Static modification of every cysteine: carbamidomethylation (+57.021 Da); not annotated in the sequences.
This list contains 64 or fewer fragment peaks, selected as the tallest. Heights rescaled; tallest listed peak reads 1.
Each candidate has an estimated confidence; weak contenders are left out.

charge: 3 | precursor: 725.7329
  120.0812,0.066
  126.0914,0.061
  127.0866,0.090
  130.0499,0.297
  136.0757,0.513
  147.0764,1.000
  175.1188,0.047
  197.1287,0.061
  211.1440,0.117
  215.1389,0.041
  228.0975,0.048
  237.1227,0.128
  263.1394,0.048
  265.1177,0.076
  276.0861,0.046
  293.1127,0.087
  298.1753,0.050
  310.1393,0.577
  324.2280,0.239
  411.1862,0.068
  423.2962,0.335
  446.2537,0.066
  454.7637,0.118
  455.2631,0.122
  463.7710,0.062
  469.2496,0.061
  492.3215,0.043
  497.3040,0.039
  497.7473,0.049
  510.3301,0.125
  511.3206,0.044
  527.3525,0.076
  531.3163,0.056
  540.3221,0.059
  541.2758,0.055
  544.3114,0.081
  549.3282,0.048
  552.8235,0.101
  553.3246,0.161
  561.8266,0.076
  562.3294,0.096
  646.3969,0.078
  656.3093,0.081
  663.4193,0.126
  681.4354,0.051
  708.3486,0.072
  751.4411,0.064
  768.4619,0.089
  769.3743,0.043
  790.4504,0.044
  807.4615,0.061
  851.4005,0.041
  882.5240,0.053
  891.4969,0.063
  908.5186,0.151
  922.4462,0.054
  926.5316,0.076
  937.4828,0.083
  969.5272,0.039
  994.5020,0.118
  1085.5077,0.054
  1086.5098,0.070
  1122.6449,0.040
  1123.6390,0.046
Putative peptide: LWK[Carbamyl]HTLFLVGPALDAHGTR
Estimated confidence: very weak, 35%
Other possibilities: none in contention
Ions assigned:
994.50 → y10
937.48 → y9
656.31 → y6
120.08 → F immonium
751.44 → b13-H2O(2+)
469.25 → y9(2+)
541.28 → y5
175.12 → y1
969.53 → b7

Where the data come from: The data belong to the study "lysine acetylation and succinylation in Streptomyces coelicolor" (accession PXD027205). This one is from Streptomyces coelicolor. Conditions of this sample: strain: M145; material: mycelium cells; medium: TSB with 50 mM glucose; time: log phase, 2 days. Proteolysis: trypsin. Acquisition: HCD on Q Exactive HF-X.